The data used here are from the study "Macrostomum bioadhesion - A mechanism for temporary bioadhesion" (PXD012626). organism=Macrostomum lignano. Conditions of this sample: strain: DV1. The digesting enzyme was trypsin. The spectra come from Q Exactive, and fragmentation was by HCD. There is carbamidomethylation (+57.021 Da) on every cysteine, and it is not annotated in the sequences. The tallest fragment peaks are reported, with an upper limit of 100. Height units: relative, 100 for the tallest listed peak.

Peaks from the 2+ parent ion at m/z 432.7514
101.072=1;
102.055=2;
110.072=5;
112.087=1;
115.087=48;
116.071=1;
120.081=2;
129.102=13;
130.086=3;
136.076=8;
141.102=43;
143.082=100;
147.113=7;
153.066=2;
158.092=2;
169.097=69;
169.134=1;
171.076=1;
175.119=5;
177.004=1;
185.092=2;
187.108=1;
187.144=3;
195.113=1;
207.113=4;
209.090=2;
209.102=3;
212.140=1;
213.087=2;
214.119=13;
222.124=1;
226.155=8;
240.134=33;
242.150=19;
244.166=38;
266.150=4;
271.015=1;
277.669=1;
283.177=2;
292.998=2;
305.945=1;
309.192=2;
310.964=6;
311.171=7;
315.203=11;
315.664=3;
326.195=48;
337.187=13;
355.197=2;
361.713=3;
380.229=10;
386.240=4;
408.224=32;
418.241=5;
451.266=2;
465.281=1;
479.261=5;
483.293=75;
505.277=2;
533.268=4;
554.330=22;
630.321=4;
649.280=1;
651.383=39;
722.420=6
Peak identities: 115.087 [a2+], 129.102 [y1-H2O+], 130.086 [y1-NH3+], 141.102 [int AP-CO], 143.082 [b2+], 147.113 [y1+], 169.097 [int AP], 214.119 [b3+], 226.155 [y2-H2O+], 240.134 [int AAP], 242.150 [y5++], 244.166 [y2+], 266.150 [int PAP], 277.669 [y6++], 283.177 [a4+], 311.171 [b4+], 315.203 [y3+], 326.195 [y7++], 337.187 [int APAP], 361.713 [y8++], 386.240 [y4+], 408.224 [int PAPAA], 451.266 [a6+], 479.261 [b6+], 483.293 [y5+], 505.277 [int PAPAAP], 554.330 [y6+], 651.383 [y7+], 722.420 [y8+]
Proposed peptide: AAAPAPAAPK (confidence 99%)
Modified residues: none | Chemical formula: C39H65N11O11 | Theoretical neutral mass: 863.4865 Da | Precursor mass error: +2.0 ppm | Share of listed intensity explained: 88% | Cleavages seen: 8 of 9 | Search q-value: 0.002 | Taxon: Macrostomum lignano | Measured neutral mass: 863.488 Da | Specificity: one end was not made by the enzyme